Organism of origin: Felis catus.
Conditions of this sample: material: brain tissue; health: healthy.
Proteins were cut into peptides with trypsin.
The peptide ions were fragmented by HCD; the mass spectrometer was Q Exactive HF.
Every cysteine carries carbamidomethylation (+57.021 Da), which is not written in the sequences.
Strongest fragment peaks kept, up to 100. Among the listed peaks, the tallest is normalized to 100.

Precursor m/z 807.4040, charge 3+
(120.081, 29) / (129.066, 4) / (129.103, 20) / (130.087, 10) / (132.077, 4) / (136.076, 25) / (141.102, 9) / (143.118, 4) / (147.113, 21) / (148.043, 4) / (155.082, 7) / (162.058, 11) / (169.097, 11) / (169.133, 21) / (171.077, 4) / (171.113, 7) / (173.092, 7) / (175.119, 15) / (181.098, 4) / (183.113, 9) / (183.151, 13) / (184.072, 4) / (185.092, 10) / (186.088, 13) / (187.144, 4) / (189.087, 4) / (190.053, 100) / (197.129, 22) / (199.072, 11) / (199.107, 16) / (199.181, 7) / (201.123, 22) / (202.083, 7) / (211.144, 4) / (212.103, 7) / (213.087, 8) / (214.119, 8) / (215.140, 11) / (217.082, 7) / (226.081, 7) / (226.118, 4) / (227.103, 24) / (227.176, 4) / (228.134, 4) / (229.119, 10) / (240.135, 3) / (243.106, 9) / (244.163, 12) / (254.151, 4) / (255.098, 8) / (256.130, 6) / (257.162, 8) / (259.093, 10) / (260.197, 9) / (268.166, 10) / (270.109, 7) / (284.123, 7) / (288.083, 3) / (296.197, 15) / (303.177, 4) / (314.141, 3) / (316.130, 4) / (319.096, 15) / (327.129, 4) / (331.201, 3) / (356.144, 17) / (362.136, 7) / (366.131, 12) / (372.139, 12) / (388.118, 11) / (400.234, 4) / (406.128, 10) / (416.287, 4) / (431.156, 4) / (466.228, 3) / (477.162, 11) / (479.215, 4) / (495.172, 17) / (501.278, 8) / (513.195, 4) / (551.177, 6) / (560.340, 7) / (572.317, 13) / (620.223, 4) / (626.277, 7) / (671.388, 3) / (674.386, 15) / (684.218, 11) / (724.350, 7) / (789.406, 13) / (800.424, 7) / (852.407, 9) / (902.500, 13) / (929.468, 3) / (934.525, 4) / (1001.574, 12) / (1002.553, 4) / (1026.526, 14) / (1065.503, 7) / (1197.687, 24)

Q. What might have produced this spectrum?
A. [+42.0106]-M[+15.9949]ESYDIIANQPVVIDNGSGVIK - 99%

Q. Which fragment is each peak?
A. 190.053 = b1, 136.076 = Imm-Y, 1197.687 = y12, 147.113 = y1, 129.103 = y1-H2O, 495.172 = ESYD internal, 319.096 = b2, 296.197 = PVV internal, 674.386 = y7, 902.500 = y9, 789.406 = y8, 366.131 = SYD internal, 388.118 = b3-H2O, 684.218 = b5, 162.058 = a1, 130.087 = y1-NH3, 406.128 = b3, 260.197 = y2, 255.098 = b2-CH4SO, 202.083 = GSG internal, 560.340 = y6, 551.177 = b4-H2O, 184.072 = GSG-H2O internal, 479.215 = SYDI internal, 620.223 = b5-CH4SO, 416.287 = y4

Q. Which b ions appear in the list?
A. b1, b2, b3 and b5.